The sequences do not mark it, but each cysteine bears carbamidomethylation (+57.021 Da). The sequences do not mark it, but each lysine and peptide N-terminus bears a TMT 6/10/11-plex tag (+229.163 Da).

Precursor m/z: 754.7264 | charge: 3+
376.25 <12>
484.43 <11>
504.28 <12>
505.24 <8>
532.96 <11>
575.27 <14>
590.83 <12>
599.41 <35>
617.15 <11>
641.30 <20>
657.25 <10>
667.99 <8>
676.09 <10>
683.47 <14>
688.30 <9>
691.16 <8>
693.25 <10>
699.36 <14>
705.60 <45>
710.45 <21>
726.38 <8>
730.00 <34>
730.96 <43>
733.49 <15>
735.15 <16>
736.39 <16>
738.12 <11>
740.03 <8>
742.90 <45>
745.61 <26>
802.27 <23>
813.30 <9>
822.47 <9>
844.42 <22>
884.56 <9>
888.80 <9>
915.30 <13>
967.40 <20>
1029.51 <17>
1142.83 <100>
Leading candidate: TPASINAT(ph)PANINLADLTR (confidence 98%)
PTMs: phosphorylation on T8; Calculated mass: 2261.1620 Da; Explained intensity: 35%
Matched peaks: 730.96 b(12) 2+; 599.41 y(11) 2+; 802.27 y(7); 844.42 b(14) 2+; 967.40 b(8)-H3PO4; 1029.51 y(9); 733.49 y(14)-H3PO4 2+; 575.27 y(5); 699.36 b(5); 504.28 y(4); 532.96 b(9)-H3PO4 2+; 617.15 b(10) 2+; 813.30 b(6); 688.30 y(6); 884.56 b(7)

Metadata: Sample from Homo sapiens. Sample details: strain: HEK293T; material: cells; extract: phosphopeptide enrichment (Fe-NTA); fraction: 6. Proteolysis was carried out with trypsin. Data were collected with CID fragmentation on Orbitrap Fusion Lumos. Fragment tolerance: 0.5 m/z.